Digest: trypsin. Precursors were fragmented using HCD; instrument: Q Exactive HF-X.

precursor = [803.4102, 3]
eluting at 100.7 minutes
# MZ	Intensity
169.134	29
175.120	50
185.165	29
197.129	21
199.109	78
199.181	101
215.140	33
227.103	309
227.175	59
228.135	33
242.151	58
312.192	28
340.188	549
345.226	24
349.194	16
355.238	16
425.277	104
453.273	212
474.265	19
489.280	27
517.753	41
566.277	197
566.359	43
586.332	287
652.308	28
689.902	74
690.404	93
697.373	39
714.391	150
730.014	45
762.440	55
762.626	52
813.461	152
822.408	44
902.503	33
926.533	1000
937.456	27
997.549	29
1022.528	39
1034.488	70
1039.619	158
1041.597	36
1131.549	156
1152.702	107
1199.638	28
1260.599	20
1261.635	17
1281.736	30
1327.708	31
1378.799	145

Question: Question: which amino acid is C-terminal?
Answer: Arginine, symbol R.

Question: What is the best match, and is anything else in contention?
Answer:
1. LQLIEFSAFVEPPDAVDSFQR: 99%

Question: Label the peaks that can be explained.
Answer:
566.277 y10(2+)
1131.549 y10
813.461 b7-H2O
1034.488 y9
242.151 b2
175.120 y1
822.408 y7
517.753 y9(2+)
902.503 b8
652.308 y5
937.456 y8
1260.599 y11
355.238 b3

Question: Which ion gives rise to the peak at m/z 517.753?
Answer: Peak at m/z 517.753, assigned y9(2+): the last 9 residues (PDAVDSFQR), charge 2+.

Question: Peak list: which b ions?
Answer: b2, b3 and b8.